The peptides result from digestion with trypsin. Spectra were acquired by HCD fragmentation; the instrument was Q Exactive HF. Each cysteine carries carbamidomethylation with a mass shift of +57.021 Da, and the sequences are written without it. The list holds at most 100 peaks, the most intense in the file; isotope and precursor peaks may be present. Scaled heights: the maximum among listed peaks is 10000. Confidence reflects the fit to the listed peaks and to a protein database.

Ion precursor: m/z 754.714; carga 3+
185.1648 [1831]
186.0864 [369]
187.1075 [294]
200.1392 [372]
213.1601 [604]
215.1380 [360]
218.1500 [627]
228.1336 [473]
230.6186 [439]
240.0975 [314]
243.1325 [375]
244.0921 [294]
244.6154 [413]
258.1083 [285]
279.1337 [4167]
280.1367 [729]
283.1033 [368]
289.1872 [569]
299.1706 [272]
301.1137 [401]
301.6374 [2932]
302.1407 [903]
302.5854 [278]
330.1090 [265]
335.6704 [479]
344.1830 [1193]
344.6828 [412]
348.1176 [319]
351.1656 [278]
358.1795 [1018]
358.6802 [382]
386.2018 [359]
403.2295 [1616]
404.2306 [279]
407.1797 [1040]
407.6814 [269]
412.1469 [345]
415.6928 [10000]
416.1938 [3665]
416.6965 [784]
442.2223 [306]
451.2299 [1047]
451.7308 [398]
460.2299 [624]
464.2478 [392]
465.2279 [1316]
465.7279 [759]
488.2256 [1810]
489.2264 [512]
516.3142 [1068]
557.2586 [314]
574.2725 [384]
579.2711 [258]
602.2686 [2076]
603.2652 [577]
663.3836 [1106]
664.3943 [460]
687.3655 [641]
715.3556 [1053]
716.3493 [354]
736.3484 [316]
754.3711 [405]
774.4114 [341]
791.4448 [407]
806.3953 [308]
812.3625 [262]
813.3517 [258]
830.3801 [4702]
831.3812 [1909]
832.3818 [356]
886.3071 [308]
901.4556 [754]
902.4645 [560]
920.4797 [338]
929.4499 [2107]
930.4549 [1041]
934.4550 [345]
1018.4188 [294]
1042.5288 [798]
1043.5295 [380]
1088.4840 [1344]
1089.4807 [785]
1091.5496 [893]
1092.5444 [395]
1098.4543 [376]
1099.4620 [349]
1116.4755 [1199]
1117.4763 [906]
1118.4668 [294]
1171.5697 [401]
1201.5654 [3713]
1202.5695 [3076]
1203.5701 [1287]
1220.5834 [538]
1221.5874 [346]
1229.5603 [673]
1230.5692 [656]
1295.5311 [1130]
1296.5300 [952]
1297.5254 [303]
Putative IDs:
  LGEHNIKVLEGNEQFINAAK plus a potassium ion in place of a proton (+37.956 Da), site not determined, 90%
Observed mass: 2261.120 Da
Assigned peaks:
  218.1500 y2 +AK
  289.1872 y3 +A
  403.2295 y4 +N
  516.3142 y5 +I
  663.3836 y6 +F
  791.4448 y7 +Q
  920.4797 y8 +E
  1091.5496 y10 +GN
  1220.5834 y11 +E
  830.3801 b7
  415.6928 b7(2+)
  929.4499 b8 +V
  465.2279 b8(2+)
  1042.5288 b9 +L
  1171.5697 b10 +E
  736.3484 b13(2+) +GNE
  200.1392 y2-18
  386.2018 y4-17
  774.4114 y7-17
  812.3625 b7-18
  813.3517 b7-17
  407.1797 b7-17(2+)
  901.4556 a8
  185.1648 internal VL-28
  186.0864 internal NA
  213.1601 internal VL
  215.1380 internal LE-28
  228.1336 internal NI
  240.0975 internal EQ-18
  243.1325 internal LE
  244.0921 internal NE
  258.1083 internal EQ
  283.1033 internal EGN-18
  299.1706 internal INA
  301.1137 internal EGN
  404.2306 y4 iso1
  407.6814 b7-17(2+) iso1
  416.1938 b7(2+) iso1
  416.6965 b7(2+) iso2
  465.7279 b8(2+) iso1
  831.3812 b7 iso1
  832.3818 b7 iso2
  902.4645 a8 iso1
  930.4549 b8 iso1
  1043.5295 b9 iso1
  1092.5444 y10 iso1
  1221.5874 y11 iso1